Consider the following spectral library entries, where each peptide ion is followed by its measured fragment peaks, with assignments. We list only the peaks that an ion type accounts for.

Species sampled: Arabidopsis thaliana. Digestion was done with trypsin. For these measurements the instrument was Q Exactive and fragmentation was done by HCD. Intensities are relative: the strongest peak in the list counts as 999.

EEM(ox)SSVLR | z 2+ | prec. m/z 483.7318
72.081	66	imm(V)
84.045	299	imm(E-H2O)
86.097	522	imm(L/I)
102.055	343	a1
175.119	825	y1
231.096	221	a2
241.082	411	b2-H2O
272.165	119	y5-H2O^2
288.202	643	y2
322.689	311	y6-CH4SO^2
342.128	41	b3-CH4SO
345.682	144	y6-H2O^2
346.176	70	y6-NH3^2
354.687	136	y6^2
387.270	486	y3
388.116	726	b3-H2O
456.292	79	y4-H2O
474.302	599	y4
543.324	342	y5-H2O
561.334	999	y5
644.372	171	y6-CH4SO
708.368	149	y6
Est. probability: 0.99

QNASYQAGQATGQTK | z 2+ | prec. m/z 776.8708
129.102	204	y1-H2O
130.086	31	y1-NH3
131.081	46	int(AS-CO)
136.076	415	imm(Y)
141.065	36	int(AS-H2O)
147.112	153	y1
159.076	21	int(AS)
200.103	51	int(QA)
223.107	129	int(SY-CO)
226.082	187	b2-NH3
230.149	46	y2-H2O
248.160	270	y2
251.102	119	int(SY)
257.123	28	int(QAG)
292.129	178	int(YQ)
297.119	513	b3-NH3
359.191	45	y3-NH3
376.220	77	y3
379.161	84	int(SYQ)
384.151	526	b4-NH3
433.240	428	y4
450.197	32	int(ASYQ)
486.247	121	y10-H2O^2
534.288	395	y5
547.214	110	b5-NH3
587.311	39	y6-H2O
605.324	424	y6
675.270	90	b6-NH3
716.359	78	y7-NH3
733.382	113	y7
746.309	310	b7-NH3
772.392	45	y8-H2O
773.380	95	y8-NH3
790.403	969	y8
843.432	44	y9-H2O
844.418	86	y9-NH3
861.441	999	y9
971.488	112	y10-H2O
972.476	459	y10-NH3
989.498	406	y10
1002.432	43	b10-NH3
1152.557	123	y11
Est. probability: 0.99

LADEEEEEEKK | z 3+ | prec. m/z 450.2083
102.055	428	imm(E)
129.102	819	y1-H2O
130.086	229	y1-NH3
147.113	408	y1
157.133	999	a2
185.128	500	b2
257.195	50	y2-H2O
275.208	481	y2
300.154	58	b3
316.113	60	int(ADE)
370.125	63	int(EEE-H2O)
374.118	149	int(DEE)
386.239	82	y3-H2O
387.188	59	y6-H2O^2
388.135	133	int(EEE)
404.248	163	y3
445.155	49	int(ADEE)
460.713	69	y7^2
516.228	458	y8-H2O^2
525.234	273	y8^2
533.292	224	y4
573.739	118	y9-H2O^2
574.237	143	y9-NH3^2
582.749	669	y9^2
609.260	70	y10-H2O^2
618.265	690	y10^2
644.324	134	y5-H2O
662.333	308	y5
773.362	72	y6-H2O
791.377	303	y6
902.400	66	y7-H2O
920.422	449	y7
1049.456	73	y8
Est. probability: 0.99